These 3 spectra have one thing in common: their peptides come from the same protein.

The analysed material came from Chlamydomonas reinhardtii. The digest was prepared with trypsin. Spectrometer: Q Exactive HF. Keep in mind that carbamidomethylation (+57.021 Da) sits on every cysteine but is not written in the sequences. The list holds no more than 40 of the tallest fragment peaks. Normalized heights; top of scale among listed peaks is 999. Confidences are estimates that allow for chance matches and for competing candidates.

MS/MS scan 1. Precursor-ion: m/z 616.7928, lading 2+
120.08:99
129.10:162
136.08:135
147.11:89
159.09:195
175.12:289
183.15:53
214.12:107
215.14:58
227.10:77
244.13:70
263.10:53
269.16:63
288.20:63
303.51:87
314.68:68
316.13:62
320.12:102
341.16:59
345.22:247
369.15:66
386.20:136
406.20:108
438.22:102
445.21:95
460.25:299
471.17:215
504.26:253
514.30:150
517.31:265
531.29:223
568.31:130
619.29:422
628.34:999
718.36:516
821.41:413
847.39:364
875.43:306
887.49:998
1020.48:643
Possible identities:
1. QAWEVDVEEK (prob. 99%)
Peaks accounted for: y1-H2O at 129.10, y1 at 147.11, Imm-W at 159.09, b3-NH3 at 369.15, y4 at 504.26, y5 at 619.29, y6 at 718.36, y7 at 847.39

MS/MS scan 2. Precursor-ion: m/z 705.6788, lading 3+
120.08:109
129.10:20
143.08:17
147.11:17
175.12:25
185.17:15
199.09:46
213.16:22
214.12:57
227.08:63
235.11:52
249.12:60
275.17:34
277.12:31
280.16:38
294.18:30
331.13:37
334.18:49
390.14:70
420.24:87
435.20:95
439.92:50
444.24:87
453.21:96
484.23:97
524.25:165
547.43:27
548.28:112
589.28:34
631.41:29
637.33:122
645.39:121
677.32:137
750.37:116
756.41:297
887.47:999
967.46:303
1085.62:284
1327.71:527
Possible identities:
1. SIHDALSQDFNPLELCQK (prob. 99%)
Peaks accounted for: Imm-F at 120.08, y1-H2O at 129.10, y1 at 147.11, y2 at 275.17, internal SQD at 331.13, y3 at 435.20, y7²⁺ at 444.24, b4 at 453.21, b9²⁺ at 484.23, b5 at 524.25, y4 at 548.28, b6 at 637.33, y5 at 677.32, y7 at 887.47, b9 at 967.46

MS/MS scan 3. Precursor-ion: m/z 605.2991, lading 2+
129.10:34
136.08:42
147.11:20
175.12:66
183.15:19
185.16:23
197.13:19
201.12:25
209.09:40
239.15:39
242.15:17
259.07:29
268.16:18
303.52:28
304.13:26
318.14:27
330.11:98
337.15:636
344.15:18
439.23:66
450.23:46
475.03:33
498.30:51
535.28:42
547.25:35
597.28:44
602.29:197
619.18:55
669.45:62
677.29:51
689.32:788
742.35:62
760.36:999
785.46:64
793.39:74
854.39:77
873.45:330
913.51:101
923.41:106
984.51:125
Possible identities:
1. (pyro)-QPQLASYYTR (prob. 99%)
Peaks accounted for: Imm-Y at 136.08, y1 at 175.12, b2 at 209.09, internal QL at 242.15, b3 at 337.15, y3 at 439.23, b4 at 450.23, y4 at 602.29, y5 at 689.32, y6-H2O at 742.35, y6 at 760.36, y7 at 873.45

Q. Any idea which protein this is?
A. Eukaryotic translation initiation factor 3 subunit A (CHLRE_13g564250v5, A0A2K3CZ51).

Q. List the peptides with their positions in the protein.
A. QPQLASYYTR (273-282), SIHDALSQDFNPLELCQK (406-423), QAWEVDVEEK (739-748).

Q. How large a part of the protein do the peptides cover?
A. Coverage by residue: 38 of 1033 (4%).